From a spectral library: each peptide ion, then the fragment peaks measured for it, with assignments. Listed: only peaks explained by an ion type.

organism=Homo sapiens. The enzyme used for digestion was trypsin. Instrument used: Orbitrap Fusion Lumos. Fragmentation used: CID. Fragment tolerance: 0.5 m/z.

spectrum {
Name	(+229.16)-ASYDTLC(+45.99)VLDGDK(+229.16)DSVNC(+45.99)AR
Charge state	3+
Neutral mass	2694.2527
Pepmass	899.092
584.50 | 35.8 [y8^2]
666.42 | 8.8 [b4]
670.60 | 100.0 [y10^2]
695.30 | 16.8 [y6]
696.36 | 6.6 [y6 M+1]
727.94 | 15.4 [y11^2]
767.35 | 8.8 [b5]
768.42 | 4.9 [b5 M+1]
1001.20 | 20.9 [b14^2]
1029.58 | 6.8 [b7]
1030.45 | 4.9 [b7 M+1]
1128.54 | 5.8 [b8]
1198.29 | 6.3 [y19^2]
1356.73 | 39.7 [b10]
1357.78 | 26.7 [b10 M+1]
}
Confidence in the match: confident, 99%

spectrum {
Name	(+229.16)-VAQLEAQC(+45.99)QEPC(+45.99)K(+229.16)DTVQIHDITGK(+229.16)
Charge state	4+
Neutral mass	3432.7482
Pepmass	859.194
376.43 | 5.9 [y1]
400.39 | 4.5 [b2]
433.35 | 16.6 [y2]
450.35 | 15.3 [y6^2]
528.32 | 11.7 [b3]
534.37 | 41.2 [y3]
535.35 | 4.3 [y3 M+1]
641.42 | 9.5 [b4]
647.32 | 38.8 [y4]
648.40 | 6.3 [y4 M+1]
670.96 | 16.2 [y10^2]
687.26 | 18.4 [y14^3]
762.48 | 46.4 [y5]
763.56 | 10.7 [y5 M+1]
770.39 | 20.5 [b5]
771.53 | 4.3 [b5 M+1]
841.31 | 15.8 [b6]
891.48 | 18.1 [b19^3]
899.65 | 27.8 [y6]
929.99 | 100.0 [b20^3]
967.60 | 41.1 [b21^3]
969.44 | 20.4 [b7]
990.22 | 4.9 [b13^2]
995.47 | 16.9 [y7-NH3 or b22-H2O^3]
1001.48 | 18.0 [b22^3]
1030.18 | 35.4 [y14^2]
1036.16 | 8.6 [y23^3]
1047.73 | 41.6 [b14^2]
1147.79 | 24.7 [b16^2]
1149.65 | 4.7 [y16-H2O^2]
1211.67 | 38.7 [b17^2]
1233.53 | 8.3 [y17^2]
1246.56 | 5.4 [b9]
1268.46 | 63.2 [b18^2]
1375.68 | 7.1 [b10]
1376.74 | 5.3 [b10 M+1]
}
Confidence in the match: confident, 99%

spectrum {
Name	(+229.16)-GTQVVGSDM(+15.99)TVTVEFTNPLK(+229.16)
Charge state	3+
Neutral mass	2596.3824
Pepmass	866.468
376.33 | 33.3 [y1]
586.43 | 88.4 [y3]
587.41 | 30.7 [y3 M+1]
615.30 | 9.1 [b4]
652.01 | 31.3 [b11-H2O^2]
661.13 | 7.4 [b11^2]
700.42 | 34.0 [y4]
701.53 | 19.8 [y4 M+1]
702.51 | 24.5 [b12-H2O^2]
711.56 | 13.8 [b12^2]
714.46 | 32.3 [b5]
715.41 | 9.8 [b5 M+1]
752.19 | 100.0 [b13-H2O^2]
761.33 | 10.7 [b13^2]
771.38 | 10.6 [b6]
801.46 | 20.6 [y5]
802.30 | 9.5 [y5 M+1]
825.74 | 17.7 [b14^2]
899.04 | 20.0 [b15^2]
940.64 | 19.0 [b16-H2O^2]
948.62 | 10.8 [y6]
949.79 | 48.1 [b16^2]
1006.88 | 7.6 [b17^2]
1077.54 | 16.3 [y7]
1103.62 | 7.5 [b9-NH3]
1320.77 | 24.8 [b11]
1321.82 | 21.1 [b11 M+1]
1520.85 | 10.0 [b13]
1521.77 | 7.7 [b13 M+1]
}
Confidence in the match: confident, 99%